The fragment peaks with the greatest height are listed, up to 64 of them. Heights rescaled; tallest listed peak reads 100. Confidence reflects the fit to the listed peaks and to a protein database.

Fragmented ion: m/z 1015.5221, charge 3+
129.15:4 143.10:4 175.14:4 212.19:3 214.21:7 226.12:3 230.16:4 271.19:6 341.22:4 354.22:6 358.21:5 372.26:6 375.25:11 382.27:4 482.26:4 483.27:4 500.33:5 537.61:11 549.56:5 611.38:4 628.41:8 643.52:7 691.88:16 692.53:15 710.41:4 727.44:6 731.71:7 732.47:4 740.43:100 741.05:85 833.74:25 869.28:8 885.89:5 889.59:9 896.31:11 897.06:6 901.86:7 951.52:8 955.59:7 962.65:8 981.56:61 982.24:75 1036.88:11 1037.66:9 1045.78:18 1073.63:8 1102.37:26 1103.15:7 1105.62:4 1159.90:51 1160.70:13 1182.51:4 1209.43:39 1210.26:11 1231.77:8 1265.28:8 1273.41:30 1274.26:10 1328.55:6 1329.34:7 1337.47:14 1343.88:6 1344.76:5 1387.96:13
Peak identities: y1 +R = 175.14, y3 +TV = 375.25, y9 = 1073.63, y9 2+ = 537.61, y11 2+ +PD = 643.52, y13 2+ +PP = 740.43, y14 2+ +W = 833.74, y15 2+ +A = 869.28, y17 2+ +PQ = 981.56, y18 2+ +Q = 1045.78, y19 2+ +L = 1102.37, y20 2+ +D = 1159.90, y21 2+ +V = 1209.43, y22 2+ +Q = 1273.41, y23 2+ +Q = 1337.47, y24 2+ +T = 1387.96, b2 +AA = 143.10, b3 +Q = 271.19, b4 +T = 372.26, b5 +Q = 500.33, b6 +Q = 628.41, y3-NH3 = 358.21, b4-H2O = 354.22, b5-H2O = 482.26, b6-NH3 = 611.38, b7-NH3 = 710.41, b19 2+ or y18-H2O 2+ = 1036.88
Putative peptide: AAQTQQVDLQPQAWPPPDTQVRVDTVR [confident, 99%]
Elemental formula: C132H210N40O43
Explained intensity: 55%
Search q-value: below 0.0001
Protein match: KN motif and ankyrin repeat domain-containing protein 2 (Kank2, Q8BX02)
Protein positions: 307-333
Protein's organism: Mus musculus

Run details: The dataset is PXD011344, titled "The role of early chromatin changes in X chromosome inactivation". The sample material stems from Mus musculus. Sample details: strain: TX1072 female embryonic stem cell line or derived clone; material: embryonic stem cell nuclear extract; extract: anti-FLAG immunoprecipitation, on-bead digest. Proteolysis was carried out with trypsin. The instrument in this experiment was Orbitrap Fusion; ions were fragmented by HCD. Fragment tolerance: 0.5 m/z.